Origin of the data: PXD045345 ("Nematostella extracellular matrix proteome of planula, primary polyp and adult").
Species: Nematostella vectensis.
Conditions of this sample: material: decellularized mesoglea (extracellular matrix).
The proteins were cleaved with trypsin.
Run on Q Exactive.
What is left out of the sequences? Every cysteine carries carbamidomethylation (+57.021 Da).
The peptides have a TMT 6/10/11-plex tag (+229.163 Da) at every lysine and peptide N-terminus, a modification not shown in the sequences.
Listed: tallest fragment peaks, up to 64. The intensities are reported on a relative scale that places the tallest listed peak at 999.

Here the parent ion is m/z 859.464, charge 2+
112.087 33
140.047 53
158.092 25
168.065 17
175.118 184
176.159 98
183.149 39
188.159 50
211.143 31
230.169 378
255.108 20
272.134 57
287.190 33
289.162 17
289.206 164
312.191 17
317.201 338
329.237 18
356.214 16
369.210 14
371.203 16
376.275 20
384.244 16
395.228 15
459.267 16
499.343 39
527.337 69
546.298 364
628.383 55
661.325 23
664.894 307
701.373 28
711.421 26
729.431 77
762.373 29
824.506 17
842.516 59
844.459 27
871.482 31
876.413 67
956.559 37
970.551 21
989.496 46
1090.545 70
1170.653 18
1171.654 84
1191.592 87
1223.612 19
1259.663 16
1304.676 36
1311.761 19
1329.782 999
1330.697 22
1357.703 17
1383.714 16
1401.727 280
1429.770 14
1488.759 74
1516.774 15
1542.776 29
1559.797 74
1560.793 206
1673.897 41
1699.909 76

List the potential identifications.
SPLTTINTDSAVNR
Match probability: 0.99
Competing matches: n/a

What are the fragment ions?
| m/z | ion |
|---|---|
| 112.087 | imm. R-NH3 |
| 158.092 | y1-NH3 |
| 175.118 | y1 |
| 183.149 | internal PL-CO |
| 211.143 | internal PL |
| 230.169 | whole tag |
| 272.134 | y2-NH3 |
| 289.162 | y2 |
| 289.206 | a1 |
| 312.191 | internal PLT |
| 317.201 | b1 |
| 371.203 | y3-NH3 |
| 459.267 | y4 |
| 499.343 | a3 |
| 527.337 | b3 |
| 546.298 | y5 |
| 628.383 | b4 |
| 661.325 | y6 |
| 701.373 | y13²⁺ |
| 711.421 | b5-H2O |
| 729.431 | b5 |
| 762.373 | y7 |
| 824.506 | b6-H2O |
| 842.516 | b6 |
| 876.413 | y8 |
| 956.559 | b7 |
| 989.496 | y9 |
| 1090.545 | y10 |
| 1191.592 | y11 |
| 1259.663 | b10 |
| 1304.676 | y12 |
| 1330.697 | b11 |
| 1383.714 | y13-H2O |
| 1401.727 | y13 |
| 1429.770 | b12 |

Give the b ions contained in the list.
b1, b3, b4, b5, b6, b7, b10, b11 and b12.